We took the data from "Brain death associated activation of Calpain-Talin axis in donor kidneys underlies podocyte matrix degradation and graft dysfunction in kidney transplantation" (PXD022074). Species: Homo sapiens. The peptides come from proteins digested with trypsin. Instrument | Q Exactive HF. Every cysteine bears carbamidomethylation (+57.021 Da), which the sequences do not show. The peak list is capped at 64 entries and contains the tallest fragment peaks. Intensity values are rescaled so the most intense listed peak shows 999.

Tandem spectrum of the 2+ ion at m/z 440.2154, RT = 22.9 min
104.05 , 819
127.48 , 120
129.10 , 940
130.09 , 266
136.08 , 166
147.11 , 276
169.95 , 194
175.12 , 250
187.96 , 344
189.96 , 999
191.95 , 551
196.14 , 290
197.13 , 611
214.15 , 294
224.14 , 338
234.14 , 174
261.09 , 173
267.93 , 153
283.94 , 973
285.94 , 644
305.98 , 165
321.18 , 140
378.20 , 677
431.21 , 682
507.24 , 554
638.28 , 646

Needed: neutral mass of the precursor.
With 1.00728 as the proton mass, (m/z − 1.00728) × 2 = 878.416 Da.

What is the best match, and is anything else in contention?
QLMEGSSK, probability 0.99

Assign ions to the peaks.
M immonium	104.05
y1-H2O	129.10
y1-NH3	130.09
y1	147.11
a2	214.15
b2-H2O	224.14
y2	234.14
ME internal	261.09
y3	321.18
y4	378.20
precursor-H2O^2	431.21
y5	507.24
y6	638.28

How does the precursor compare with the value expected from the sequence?
Theoretical m/z 440.2157; mass error -0.6 ppm.

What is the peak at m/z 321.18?
The peak at m/z 321.18 is y3: the last 3 residues (SSK), charge 1+.

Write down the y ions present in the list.
y1, y2, y3, y4, y5 and y6.